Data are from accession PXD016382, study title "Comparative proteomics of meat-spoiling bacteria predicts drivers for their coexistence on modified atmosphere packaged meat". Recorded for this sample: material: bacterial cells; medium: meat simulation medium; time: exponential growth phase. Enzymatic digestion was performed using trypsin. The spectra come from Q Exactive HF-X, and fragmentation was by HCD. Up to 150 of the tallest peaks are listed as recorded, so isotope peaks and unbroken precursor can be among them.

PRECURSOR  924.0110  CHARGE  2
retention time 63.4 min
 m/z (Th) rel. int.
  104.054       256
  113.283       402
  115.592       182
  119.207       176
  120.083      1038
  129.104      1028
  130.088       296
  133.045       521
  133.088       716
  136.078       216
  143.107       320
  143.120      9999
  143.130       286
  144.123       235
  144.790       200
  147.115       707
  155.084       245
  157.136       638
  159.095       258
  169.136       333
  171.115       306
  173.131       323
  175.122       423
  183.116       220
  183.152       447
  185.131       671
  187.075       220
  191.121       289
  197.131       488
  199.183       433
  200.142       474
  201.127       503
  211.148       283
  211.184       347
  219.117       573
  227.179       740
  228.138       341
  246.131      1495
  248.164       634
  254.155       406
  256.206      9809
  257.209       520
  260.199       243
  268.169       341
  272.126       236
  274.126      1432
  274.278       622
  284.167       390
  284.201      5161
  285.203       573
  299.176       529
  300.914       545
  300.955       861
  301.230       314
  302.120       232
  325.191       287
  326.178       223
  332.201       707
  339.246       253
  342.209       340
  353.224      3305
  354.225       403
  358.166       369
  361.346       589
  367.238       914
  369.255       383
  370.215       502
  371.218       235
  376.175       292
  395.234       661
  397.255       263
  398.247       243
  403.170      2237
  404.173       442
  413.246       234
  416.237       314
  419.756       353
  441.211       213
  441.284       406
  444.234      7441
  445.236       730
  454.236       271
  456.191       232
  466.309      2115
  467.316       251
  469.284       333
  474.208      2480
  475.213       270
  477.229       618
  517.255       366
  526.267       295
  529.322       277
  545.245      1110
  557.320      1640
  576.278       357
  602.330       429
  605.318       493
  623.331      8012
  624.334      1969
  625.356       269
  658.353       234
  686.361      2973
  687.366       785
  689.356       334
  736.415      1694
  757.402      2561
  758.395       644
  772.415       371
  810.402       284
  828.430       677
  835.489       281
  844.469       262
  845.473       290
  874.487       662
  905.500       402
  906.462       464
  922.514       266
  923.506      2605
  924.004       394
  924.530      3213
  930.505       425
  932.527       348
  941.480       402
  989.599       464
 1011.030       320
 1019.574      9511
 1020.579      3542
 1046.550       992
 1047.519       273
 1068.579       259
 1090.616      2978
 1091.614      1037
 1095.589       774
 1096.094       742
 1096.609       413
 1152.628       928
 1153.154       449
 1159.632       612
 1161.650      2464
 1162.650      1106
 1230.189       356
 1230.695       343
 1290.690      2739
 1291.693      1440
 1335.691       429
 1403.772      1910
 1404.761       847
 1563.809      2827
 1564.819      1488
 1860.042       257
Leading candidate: [Carbamidomethyl]-IIC[Carbamidomethyl]IEAAPSVLPMFTK
ID confidence: 90%
Other possibilities: n/a
Mass error: +18.5 ppm | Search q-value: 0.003
Fragment annotation: M immonium at 104.054, F immonium at 120.083, y1-H2O at 129.104, y1-NH3 at 130.088, C(cam) immonium at 133.045, a1 at 143.120, a1+i at 144.123, y1 at 147.115, b1 at 171.115, LP-CO internal at 183.152, LP internal at 211.148, IC[Carbamidomethyl]-CO internal at 246.131, y2 at 248.164, a2 at 256.206, a2+i at 257.209, EAA internal at 272.126, IC[Carbamidomethyl] internal at 274.126, b2 at 284.201, b2+i at 285.203, PMF internal at 376.175, y3 at 395.234, C[Carbamidomethyl]IE internal at 403.170, C[Carbamidomethyl]IE internal+i at 404.173, a3 at 416.237, b3 at 444.234, b3+i at 445.236, C[Carbamidomethyl]IEA internal at 474.208, C[Carbamidomethyl]IEA internal+i at 475.213, a4 at 529.322, b4 at 557.320, y5-H2O at 605.318, y5 at 623.331, y5+i at 624.334, b5 at 686.361, b5+i at 687.366, y6 at 736.415, b6 at 757.402, b7 at 828.430, y7 at 835.489, y8-NH3 at 905.500, precursor^2 at 924.004, y9 at 1019.574, y9+i at 1020.579, y10 at 1090.616, y10+i at 1091.614, y11 at 1161.650, y11+i at 1162.650, y12 at 1290.690, y12+i at 1291.693, y13 at 1403.772, y14 at 1563.809, y14+i at 1564.819